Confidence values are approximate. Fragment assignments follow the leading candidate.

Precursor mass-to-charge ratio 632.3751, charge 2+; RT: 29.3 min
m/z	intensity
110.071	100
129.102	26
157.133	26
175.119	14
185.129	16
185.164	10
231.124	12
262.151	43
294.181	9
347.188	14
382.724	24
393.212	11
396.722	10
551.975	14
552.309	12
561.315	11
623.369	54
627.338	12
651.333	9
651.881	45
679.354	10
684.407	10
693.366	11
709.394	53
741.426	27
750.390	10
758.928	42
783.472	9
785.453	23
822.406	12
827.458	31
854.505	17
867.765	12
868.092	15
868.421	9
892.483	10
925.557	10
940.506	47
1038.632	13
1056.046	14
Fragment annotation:
175.119	y1
393.212	b4-NH3
623.369	precursor-H2O++
741.426	y6
854.505	y7
925.557	y8
1038.632	y9
What it could be:
* QPLAIEVQPLR, almost certain
Modified residues: none; Molecular formula: C57H98N16O16; Monoisotopic mass: 1262.7347 Da; Mass error: +0.8 ppm; Explained intensity: 17%; Bond coverage: 5 of 10; From protein: Multifunctional fusion protein (msrB, B2UQK3); Protein positions: 169-179; Protein's organism: Akkermansia muciniphila

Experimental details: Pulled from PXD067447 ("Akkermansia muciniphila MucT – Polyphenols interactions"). This one is from Akkermansia muciniphila ATCC BAA-835. The proteins underwent trypsin digestion. Instrument used: Orbitrap Exploris 480. Fragmentation used: HCD.